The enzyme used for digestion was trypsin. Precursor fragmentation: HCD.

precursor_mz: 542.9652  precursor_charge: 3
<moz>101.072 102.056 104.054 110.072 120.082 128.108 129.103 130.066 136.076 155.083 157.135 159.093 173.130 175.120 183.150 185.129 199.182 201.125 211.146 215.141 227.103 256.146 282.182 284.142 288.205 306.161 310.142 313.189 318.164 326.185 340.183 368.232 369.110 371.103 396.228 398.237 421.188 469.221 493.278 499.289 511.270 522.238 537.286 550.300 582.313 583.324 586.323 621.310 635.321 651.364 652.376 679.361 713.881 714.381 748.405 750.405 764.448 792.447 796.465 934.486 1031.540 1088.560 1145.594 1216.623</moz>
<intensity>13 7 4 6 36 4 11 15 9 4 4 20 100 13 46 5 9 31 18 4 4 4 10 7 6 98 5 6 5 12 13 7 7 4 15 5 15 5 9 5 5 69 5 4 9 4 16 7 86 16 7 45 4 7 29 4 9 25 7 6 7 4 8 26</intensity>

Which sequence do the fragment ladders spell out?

A precursor at m/z 542.9652 with charge 3+ means a neutral mass of 1625.874 Da.

Reading the y ions from the C-terminus, with water plus a proton (19.018) as the start:
y1 175.120: +156.102 = R
y2 306.161: +131.041 = M
y3 421.188: +115.027 = D
y4 522.238: +101.050 = T
y5 635.321: +113.083 = L/I
y6 748.405: +113.084 = L/I
y7 934.486: +186.081 = W
y8 1031.540: +97.054 = P
y9 1088.560: +57.020 = G
y10 1145.594: +57.034 = G
y11 1216.623: +71.029 = A
MH+ exceeds the last y ion by 410.26, corresponding to an unresolved gap

Together the steps give <410.26>AGGPWLLTDMR, with each open stretch written as its mass. Mass does not tell L from I, so L stands for either.

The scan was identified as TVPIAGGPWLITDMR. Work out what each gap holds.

The gap of 410.26 is TVPI, calculated 410.253.
Total: 1625.860 Da calculated, 1625.874 Da from the precursor.

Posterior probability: 0.99
Peak annotations: y1 +R (175.120) | y2 +M (306.161) | y3 +D (421.188) | y4 +T (522.238) | y5 +I (635.321) | y5^2+ (318.164) | y6 +L (748.405) | y7 +W (934.486) | y8 +P (1031.540) | y9 +G (1088.560) | y10 +G (1145.594) | y11 +A (1216.623) | y13^2+ +PI (713.881) | b2 +TV (201.125) | a2 (173.130) | parent-NH3^3+ (537.286) | int(GP) (155.083) | int(IA-CO) (157.135) | int(PI-CO) (183.150) | int(IA) (185.129) | int(PI) (211.146) | int(IT) (215.141) | int(PW-CO) (256.146) | int(PIA) (282.182) | int(PW) (284.142) | int(PIAGG) (396.228) | int(PIAGGP) (493.278) | immonium M (104.054) | immonium W (159.093) | y13^2+ isotope (714.381)